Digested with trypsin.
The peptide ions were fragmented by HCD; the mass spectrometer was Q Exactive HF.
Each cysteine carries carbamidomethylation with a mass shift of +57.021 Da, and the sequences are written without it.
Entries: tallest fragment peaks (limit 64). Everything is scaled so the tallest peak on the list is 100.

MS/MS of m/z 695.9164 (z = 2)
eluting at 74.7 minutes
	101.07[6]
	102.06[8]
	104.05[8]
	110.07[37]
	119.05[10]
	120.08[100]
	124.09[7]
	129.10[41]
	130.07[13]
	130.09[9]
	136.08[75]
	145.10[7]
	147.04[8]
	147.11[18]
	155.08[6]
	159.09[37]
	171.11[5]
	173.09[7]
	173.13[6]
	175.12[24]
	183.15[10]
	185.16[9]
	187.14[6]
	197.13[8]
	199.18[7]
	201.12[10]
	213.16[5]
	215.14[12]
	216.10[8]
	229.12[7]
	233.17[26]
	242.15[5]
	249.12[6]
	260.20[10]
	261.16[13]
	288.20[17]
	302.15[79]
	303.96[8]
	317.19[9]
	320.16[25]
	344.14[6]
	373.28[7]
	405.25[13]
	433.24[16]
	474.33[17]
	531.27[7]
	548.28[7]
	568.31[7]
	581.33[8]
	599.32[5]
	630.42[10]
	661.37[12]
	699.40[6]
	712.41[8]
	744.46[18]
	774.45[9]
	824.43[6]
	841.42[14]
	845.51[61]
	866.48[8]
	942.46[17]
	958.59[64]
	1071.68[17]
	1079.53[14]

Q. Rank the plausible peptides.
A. ATFIITNGVTLLK 99%

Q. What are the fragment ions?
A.
mz,ion
147.11,y1
260.20,y2
373.28,y3
474.33,y4
630.42,y6
744.46,y7
845.51,y8
958.59,y9
1071.68,y10
173.09,b2
320.16,b3
433.24,b4
129.10,y1-H2O
130.09,y1-NH3
155.08,b2-H2O
302.15,b3-H2O
145.10,a2
405.25,a4
173.13,VT-CO internal
187.14,IT-CO internal
197.13,IT-H2O internal
201.12,VT internal
215.14,IT internal
216.10,TN internal
233.17,FI-CO internal
249.12,TF internal
261.16,FI internal
120.08,imm(F)

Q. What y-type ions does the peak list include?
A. y1, y2, y3, y4, y6, y7, y8, y9 and y10.

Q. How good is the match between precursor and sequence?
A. That is an error of -3.5 ppm, since the calculated m/z is 695.9189.

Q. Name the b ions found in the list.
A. b2, b3 and b4.